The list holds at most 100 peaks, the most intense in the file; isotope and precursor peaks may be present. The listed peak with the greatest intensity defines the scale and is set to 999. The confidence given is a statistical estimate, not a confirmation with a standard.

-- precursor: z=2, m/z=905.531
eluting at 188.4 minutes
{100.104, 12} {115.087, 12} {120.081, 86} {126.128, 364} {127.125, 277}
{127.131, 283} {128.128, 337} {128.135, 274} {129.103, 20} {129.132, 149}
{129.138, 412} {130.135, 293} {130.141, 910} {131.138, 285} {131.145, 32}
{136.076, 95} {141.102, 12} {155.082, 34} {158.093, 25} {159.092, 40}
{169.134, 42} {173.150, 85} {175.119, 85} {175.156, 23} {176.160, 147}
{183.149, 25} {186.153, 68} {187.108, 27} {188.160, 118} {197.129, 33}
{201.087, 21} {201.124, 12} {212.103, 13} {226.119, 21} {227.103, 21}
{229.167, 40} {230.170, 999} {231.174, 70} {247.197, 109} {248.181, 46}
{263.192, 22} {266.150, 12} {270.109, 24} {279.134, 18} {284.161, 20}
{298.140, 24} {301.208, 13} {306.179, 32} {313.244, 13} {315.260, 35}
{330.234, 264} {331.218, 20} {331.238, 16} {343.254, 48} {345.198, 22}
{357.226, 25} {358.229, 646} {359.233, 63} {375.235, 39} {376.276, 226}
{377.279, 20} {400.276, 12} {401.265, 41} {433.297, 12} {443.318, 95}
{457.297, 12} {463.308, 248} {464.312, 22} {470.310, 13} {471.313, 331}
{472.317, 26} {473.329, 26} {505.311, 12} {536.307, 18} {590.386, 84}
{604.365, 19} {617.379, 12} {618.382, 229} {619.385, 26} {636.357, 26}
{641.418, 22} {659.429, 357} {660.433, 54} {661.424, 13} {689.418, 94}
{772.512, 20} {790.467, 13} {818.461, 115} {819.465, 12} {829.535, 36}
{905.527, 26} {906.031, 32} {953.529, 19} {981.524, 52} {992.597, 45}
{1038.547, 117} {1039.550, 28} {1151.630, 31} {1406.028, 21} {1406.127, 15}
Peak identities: y1 (376.276) | y2 (463.308) | y4 (659.429) | y5 (772.512) | y6 (829.535) | y7 (992.597) | b1 (358.229) | b2 (471.313) | b3 (618.382) | b4 (689.418) | b5 (818.461) | b6 (981.524) | b7 (1038.547) | b8 (1151.630) | y4-H2O (641.418) | a1 (330.234) | a2 (443.318) | a3 (590.386) | a4 (661.424) | a5 (790.467) | a6 (953.529) | parent++ (905.527) | int(PV-CO) (169.134) | int(VS) (187.108) | int(PV) (197.129) | int(AE) (201.087) | int(PVS-H2O) (266.150) | int(PVS) (284.161) | imm(F) (120.081) | imm(Y) (136.076) | tag ion (230.170) | reporter (126.128) | reporter (127.125) | reporter (127.131) | reporter (128.128) | reporter (128.135) | reporter (129.132) | reporter (129.138) | reporter (130.135) | reporter (130.141) | reporter (131.138) | reporter (131.145) | tag ion isotope (231.174) | a1 isotope (331.238) | b1 isotope (359.233) | y1 isotope (377.279) | y2 isotope (464.312) | b2 isotope (472.317) | b3 isotope (619.385) | y4 isotope (660.433) | b5 isotope (819.465) | parent++ isotope (906.031) | b7 isotope (1039.550)
Rank 1: [+229.1629]-QLFAEYGLPVSK[+229.1629]
Assignment confidence: 0.99
Not ruled out: nothing close
Formula: C80[13C]8H138N16[15N]2O22; Monoisotopic mass: 1809.0442 Da; Explained intensity: 85%

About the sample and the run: The protein sample was treated with trypsin for digestion. Instrument = Q Exactive HF; fragmentation = HCD.